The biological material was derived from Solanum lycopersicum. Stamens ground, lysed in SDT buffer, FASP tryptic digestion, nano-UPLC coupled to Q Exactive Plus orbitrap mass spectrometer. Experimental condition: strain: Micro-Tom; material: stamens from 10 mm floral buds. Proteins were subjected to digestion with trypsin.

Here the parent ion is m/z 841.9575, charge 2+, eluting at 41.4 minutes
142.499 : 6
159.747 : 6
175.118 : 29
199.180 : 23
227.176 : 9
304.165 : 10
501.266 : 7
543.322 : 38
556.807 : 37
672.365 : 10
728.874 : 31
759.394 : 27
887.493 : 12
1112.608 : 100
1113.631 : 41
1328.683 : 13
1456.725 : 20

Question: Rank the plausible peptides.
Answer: {"LIGATDPQKSEPGTIR": 0.99}

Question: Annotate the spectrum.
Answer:
y1	175.118
a2	199.180
b2	227.176
y5	543.322
y10^2	556.807
y6	672.365
y14^2	728.874
y7	759.394
y8	887.493
y10	1112.608
y12	1328.683
y14	1456.725

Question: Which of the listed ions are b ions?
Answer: b2.

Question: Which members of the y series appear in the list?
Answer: y1, y5, y6, y7, y8, y10, y12 and y14.

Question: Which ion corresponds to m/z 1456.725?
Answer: The ion y14 accounts for m/z 1456.725: the last 14 residues (GATDPQKSEPGTIR), charge 1+.